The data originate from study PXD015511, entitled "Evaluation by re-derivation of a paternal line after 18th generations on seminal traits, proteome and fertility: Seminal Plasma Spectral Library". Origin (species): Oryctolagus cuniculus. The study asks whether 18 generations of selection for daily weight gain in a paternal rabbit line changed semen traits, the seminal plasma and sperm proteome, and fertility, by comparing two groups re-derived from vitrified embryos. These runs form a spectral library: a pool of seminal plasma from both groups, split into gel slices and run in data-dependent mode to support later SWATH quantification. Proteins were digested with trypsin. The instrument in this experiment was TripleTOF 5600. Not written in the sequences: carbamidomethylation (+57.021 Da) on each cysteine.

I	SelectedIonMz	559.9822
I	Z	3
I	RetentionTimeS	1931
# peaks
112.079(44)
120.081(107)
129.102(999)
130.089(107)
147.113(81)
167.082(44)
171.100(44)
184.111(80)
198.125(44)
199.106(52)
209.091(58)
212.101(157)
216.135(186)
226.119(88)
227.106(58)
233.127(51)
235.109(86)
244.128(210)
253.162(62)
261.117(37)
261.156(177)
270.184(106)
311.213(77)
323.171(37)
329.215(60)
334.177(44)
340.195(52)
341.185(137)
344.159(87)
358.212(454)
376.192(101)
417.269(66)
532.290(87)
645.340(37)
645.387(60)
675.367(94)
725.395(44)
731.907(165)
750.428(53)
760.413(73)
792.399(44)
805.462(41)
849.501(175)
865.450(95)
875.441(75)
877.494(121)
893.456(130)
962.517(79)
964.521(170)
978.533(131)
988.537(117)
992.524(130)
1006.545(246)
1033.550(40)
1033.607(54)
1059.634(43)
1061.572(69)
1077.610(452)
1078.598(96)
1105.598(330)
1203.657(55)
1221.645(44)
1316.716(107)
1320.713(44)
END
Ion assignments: y1 = 147.11, y2 = 261.16, y3 = 358.21, y11^2 = 675.37, y12^2 = 731.91, b2 = 216.14, b3 = 329.22, b10 = 1221.65, b11 = 1320.71, y1-H2O = 129.10, y1-NH3 = 130.09, y2-NH3 = 244.13, y3-NH3 = 341.19, b2-H2O = 198.13, b2-NH3 = 199.11, b3-H2O = 311.21, b10-H2O = 1203.66, int(DFLR) = 532.29, immonium F = 120.08
Likeliest peptide: SKLDFLRPYTVPNK, very likely, 90%
Precursor error: -0.1 ppm; Intensity explained: 42%; Cleavages seen: 6 of 13; Observed mass: 1676.925 Da; Order taken from the database: S1-K2, D4-T10